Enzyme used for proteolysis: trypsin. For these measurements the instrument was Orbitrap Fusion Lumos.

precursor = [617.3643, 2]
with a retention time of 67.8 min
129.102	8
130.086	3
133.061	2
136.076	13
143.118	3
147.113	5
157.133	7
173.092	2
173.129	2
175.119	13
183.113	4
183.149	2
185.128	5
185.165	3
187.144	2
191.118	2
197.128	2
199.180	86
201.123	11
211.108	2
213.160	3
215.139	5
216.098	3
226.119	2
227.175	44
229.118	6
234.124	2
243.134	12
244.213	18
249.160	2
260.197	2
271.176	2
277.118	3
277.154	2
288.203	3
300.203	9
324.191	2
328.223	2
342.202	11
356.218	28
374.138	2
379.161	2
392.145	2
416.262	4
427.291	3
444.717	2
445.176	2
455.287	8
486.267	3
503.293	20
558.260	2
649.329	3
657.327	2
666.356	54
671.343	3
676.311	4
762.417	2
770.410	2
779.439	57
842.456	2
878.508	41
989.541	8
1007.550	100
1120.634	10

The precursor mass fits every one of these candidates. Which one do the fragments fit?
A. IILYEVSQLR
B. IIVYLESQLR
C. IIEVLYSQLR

C

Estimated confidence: 0.99
Fragment annotation: 175.119 y1 +R | 288.203 y2 +L | 416.262 y3 +Q | 503.293 y4 +S | 666.356 y5 +Y | 779.439 y6 +L | 878.508 y7 +V | 1007.550 y8 +E | 1120.634 y9 +I | 227.175 b2 +II | 356.218 b3 +E | 455.287 b4 +V | 271.176 y2-NH3 | 486.267 y4-NH3 | 649.329 y5-NH3 | 762.417 y6-NH3 | 989.541 y8-H2O | 199.180 a2 | 328.223 a3 | 427.291 a4 | 185.165 VL-CO internal | 201.123 EV-CO internal | 211.108 EV-H2O internal | 213.160 VL internal | 215.139 IE-CO internal | 216.098 SQ internal | 229.118 EV internal | 243.134 IE internal | 249.160 LY-CO internal | 277.154 LY internal | 324.191 IEV-H2O internal | 342.202 IEV internal | 379.161 YSQ internal | 136.076 imm Y